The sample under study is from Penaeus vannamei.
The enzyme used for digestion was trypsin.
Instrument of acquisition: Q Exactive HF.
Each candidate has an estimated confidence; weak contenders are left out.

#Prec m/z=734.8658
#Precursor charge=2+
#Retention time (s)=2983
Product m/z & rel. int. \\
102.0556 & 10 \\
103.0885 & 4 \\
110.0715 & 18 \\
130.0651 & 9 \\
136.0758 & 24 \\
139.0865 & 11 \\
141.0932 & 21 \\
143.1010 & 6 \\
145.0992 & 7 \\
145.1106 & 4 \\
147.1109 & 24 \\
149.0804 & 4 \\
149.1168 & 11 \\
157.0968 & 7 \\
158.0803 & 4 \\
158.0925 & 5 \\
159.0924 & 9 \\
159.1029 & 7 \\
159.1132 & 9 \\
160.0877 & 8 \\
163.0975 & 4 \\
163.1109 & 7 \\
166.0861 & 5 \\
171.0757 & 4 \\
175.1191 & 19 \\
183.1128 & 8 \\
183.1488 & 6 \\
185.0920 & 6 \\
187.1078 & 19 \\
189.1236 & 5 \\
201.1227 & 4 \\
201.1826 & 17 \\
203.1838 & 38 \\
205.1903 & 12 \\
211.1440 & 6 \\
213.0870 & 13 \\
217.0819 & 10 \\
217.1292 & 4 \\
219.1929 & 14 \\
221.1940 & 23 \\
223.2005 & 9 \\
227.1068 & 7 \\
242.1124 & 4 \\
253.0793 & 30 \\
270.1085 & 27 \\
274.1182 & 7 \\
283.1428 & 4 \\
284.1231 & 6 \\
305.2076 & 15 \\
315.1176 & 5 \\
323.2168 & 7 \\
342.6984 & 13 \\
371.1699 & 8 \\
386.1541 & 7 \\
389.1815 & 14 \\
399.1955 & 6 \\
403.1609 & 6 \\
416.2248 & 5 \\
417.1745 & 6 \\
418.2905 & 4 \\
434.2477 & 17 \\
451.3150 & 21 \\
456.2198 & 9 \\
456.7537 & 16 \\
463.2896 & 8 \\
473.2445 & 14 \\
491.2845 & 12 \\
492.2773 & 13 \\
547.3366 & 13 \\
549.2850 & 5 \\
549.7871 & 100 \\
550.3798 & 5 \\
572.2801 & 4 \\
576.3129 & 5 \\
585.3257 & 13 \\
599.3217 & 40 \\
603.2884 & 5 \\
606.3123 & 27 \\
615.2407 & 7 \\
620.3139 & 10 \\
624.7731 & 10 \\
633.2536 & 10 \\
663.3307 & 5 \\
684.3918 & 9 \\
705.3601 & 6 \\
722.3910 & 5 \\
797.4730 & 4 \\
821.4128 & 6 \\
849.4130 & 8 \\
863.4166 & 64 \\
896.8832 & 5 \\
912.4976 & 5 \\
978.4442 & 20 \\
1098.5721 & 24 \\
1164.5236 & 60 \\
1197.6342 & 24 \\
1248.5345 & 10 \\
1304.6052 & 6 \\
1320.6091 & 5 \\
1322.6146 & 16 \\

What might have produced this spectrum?
1) (+304.21)-WDGWFGPSGR (confidence 0.99)

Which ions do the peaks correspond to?
y8 863.4166
b2 606.3123
y9 978.4442
y1 175.1191
y5 473.2445
b1 491.2845
y6 620.3139
y5-NH3 456.2198
immonium W 159.0924
a1 463.2896
b4 849.4130
y4-NH3 399.1955
y4 416.2248
y6-NH3 603.2884
b3 663.3307
y1-NH3 158.0925

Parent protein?
Putative arylsulfatase B (C7M84_019351, A0A3R7LZ14), residues 405 to 414; it is shared, with other genes numbering 1.

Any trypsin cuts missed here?
Zero.

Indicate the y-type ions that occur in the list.
y1, y4, y5, y6, y8 and y9.